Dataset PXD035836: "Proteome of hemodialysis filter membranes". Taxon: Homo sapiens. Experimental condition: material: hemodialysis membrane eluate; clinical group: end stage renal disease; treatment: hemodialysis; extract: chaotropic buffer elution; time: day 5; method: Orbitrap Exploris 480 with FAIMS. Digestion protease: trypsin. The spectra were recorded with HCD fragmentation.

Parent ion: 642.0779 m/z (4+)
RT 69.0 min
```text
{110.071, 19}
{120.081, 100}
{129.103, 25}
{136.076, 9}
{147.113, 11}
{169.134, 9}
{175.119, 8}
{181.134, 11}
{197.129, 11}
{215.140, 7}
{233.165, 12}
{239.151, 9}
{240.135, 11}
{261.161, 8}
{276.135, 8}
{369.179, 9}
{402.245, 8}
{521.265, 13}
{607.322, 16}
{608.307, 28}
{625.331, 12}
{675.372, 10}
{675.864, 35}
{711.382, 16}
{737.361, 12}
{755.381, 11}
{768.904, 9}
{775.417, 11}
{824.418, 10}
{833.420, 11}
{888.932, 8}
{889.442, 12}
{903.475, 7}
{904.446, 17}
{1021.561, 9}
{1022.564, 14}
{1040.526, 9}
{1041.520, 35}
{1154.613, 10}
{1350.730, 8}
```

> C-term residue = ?
Arginine (R).

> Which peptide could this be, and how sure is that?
{"QKPDGVFQEDAPVIHQ[+0.9840]EMIGGLR": "95%"}

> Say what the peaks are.
H immonium: 110.071
b2-H2O++: 120.081
PV-CO internal: 169.134
y1: 175.119
PV internal: 197.129
b2-H2O: 239.151
b2-NH3: 240.135
FQ internal: 276.135
PDGV internal: 369.179
y4: 402.245
y9++: 521.265
b6-H2O: 607.322
b6-NH3: 608.307
b6: 625.331
y12++: 675.864
y13++: 711.382
b7-NH3: 755.381
y14++: 768.904
y7: 775.417
y15-H2O++: 824.418
y15++: 833.420
y16-NH3++: 888.932
y16-NH3++ M+1: 889.442
y8: 904.446
y19-NH3++: 1040.526
y9: 1041.520
y10: 1154.613
y12: 1350.730

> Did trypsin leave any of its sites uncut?
No missed cleavages.

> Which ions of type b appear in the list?
b6.